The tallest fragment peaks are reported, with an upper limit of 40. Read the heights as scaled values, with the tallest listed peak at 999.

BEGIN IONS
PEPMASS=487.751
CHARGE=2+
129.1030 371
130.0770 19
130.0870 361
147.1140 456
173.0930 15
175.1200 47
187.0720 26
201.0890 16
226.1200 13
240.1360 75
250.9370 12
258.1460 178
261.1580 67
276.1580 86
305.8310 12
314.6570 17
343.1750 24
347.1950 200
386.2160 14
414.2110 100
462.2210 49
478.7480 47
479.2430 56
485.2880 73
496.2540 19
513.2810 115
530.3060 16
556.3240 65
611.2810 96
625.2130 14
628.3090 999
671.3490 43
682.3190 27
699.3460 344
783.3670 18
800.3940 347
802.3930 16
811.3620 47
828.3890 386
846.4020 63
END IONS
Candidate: RGEAVDAEK
Estimated confidence: almost certain
Runners-up: none close
Chemical formula: C39H67N13O16 | Calculated monoisotopic mass: 973.4829 Da | Share of listed intensity explained: 91% | Bond coverage: 6 of 8 | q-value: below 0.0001 | Residues whose order the peaks leave open: R1-E3
Ions assigned: 628.3090 b_6; 147.1140 y_1; 828.3890 b_8; 129.1030 y_1-H2O; 130.0870 y_1-NH3; 800.3940 a_8; 699.3460 b_7; 347.1950 y_3; 258.1460 y_2-H2O; 513.2810 b_5; 414.2110 b_4; 611.2810 b_6-NH3; 276.1580 y_2; 485.2880 a_5; 479.2430 p-NH3^2; 462.2210 y_4; 811.3620 b_8-NH3; 478.7480 p-H2O^2; 671.3490 a_7; 682.3190 b_7-NH3; 187.0720 GE internal; 343.1750 b_3; 496.2540 b_5-NH3; 314.6570 b_6^2; 201.0890 EA internal; 173.0930 EA-CO internal; 386.2160 a_4

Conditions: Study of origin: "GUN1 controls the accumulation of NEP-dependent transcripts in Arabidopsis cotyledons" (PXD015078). Species of origin: Arabidopsis thaliana. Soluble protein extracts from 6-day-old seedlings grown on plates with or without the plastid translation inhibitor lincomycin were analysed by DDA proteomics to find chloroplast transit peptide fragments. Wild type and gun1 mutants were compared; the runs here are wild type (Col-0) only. Sample conditions: strain: Col-0; genotype: wild type; material: seedlings (cotyledons); treatment: lincomycin; time: 6 days after sowing; extract: soluble protein fraction. Enzyme used for proteolysis: trypsin. The instrument was Q Exactive.